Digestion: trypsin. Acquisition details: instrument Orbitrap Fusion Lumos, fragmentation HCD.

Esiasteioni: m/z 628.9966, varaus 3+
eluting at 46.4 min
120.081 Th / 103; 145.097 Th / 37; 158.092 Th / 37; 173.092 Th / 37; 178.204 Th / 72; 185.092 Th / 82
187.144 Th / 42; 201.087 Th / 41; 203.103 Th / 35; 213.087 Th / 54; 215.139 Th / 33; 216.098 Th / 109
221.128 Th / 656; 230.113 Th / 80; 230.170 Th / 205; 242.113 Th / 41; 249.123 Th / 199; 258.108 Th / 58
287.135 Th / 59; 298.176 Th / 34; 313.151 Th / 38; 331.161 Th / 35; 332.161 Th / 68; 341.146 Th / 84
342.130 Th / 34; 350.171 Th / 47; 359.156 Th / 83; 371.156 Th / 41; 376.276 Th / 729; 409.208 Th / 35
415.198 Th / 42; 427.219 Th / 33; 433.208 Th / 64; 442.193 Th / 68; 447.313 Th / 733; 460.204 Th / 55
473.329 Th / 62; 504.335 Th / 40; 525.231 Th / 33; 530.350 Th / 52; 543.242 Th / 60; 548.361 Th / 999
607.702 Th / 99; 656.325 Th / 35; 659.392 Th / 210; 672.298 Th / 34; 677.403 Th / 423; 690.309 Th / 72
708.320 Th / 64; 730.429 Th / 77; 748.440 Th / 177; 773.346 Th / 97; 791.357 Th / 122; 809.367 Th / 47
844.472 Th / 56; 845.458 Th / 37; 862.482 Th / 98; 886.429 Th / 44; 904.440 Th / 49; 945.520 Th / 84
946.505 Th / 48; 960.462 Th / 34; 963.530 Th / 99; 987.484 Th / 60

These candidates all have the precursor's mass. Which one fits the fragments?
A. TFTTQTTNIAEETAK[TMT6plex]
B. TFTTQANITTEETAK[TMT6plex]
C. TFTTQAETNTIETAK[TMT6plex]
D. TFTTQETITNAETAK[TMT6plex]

Option D. How many b and y ions match? 6 for A, 6 for B, 6 for C and 11 for D.

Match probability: 99%
Peak identities:
- 120.08: immonium F
- 145.10: internal TA-28
- 173.09: internal TA
- 185.09: internal TT-18
- 187.14: internal TI-28
- 201.09: internal AE
- 203.10: internal TT
- 215.14: internal TI
- 216.10: internal TN
- 221.13: a2
- 230.11: internal TQ
- 230.17: cleaved tag
- 249.12: b2
- 258.11: internal QE
- 287.14: internal TNA
- 313.15: internal TTQ-18
- 331.16: internal TTQ
- 332.16: b3-18
- 341.15: internal TQE-18
- 350.17: b3
- 359.16: internal TQE
- 376.28: y1
- 433.21: b4-18
- 447.31: y2
- 460.20: internal TTQE
- 530.35: y3-18
- 548.36: y3
- 659.39: y4-18
- 677.40: y4
- 690.31: b6-18
- 708.32: b6
- 730.43: y5-18
- 748.44: y5
- 791.36: b7-18
- 809.37: b7
- 844.47: y6-18
- 845.46: y6-17
- 862.48: y6
- 904.44: b8-18
- 945.52: y7-18
- 946.51: y7-17
- 963.53: y7